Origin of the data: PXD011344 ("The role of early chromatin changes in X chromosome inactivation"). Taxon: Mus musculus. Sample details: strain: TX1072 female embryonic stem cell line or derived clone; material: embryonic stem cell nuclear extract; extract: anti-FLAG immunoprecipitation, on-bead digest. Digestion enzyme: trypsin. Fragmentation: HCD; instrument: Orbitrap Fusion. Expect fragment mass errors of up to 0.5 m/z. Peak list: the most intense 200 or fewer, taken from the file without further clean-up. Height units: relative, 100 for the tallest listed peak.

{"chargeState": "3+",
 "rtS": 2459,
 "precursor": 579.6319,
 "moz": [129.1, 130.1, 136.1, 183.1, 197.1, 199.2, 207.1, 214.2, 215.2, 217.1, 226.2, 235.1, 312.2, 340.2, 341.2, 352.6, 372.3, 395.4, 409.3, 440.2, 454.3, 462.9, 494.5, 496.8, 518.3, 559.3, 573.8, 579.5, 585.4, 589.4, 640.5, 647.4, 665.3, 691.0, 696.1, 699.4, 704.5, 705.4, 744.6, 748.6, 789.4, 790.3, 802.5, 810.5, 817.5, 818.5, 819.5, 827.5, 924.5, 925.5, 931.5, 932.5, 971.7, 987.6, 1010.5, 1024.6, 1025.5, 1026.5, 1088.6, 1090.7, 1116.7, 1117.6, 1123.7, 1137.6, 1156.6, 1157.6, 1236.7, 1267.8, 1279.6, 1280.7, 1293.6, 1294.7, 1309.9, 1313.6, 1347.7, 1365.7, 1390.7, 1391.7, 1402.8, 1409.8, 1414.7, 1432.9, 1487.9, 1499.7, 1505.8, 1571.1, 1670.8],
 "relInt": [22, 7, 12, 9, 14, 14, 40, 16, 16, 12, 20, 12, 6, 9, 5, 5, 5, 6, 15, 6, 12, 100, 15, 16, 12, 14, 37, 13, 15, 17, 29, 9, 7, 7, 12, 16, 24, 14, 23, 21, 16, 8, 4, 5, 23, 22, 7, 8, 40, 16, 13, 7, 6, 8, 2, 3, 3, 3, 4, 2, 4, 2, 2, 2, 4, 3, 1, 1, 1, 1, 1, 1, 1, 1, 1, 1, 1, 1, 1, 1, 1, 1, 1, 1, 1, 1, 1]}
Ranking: {"QLSEYEGILDASKQR": "confident"}
Error: -0.1 ppm; Explained intensity: 35%; Bond coverage: 8 of 14; Protein: Protein phosphatase Slingshot homolog 1 (Ssh1, Q76I79); Location: 439-453; Order taken from the database: Q1-L2, S3-E4, G7-I8, S12-R15
Annotation:
136.1 → imm. Y
214.2 → a2
312.2 → b3-NH3
352.6 → y6^2
395.4 → b7-H2O^2
409.3 → y7^2
440.2 → b4-H2O
494.5 → y9^2
518.3 → y4
573.8 → p-H2O^3
589.4 → y5
640.5 → y11^2
696.1 → y12-H2O^2
704.5 → y6
705.4 → y6 13C
748.6 → y13^2
789.4 → b7-H2O
790.3 → b7-H2O 13C
817.5 → y7
987.6 → y9
1116.7 → y10
1117.6 → y10 13C
1279.6 → y11
1280.7 → y11 13C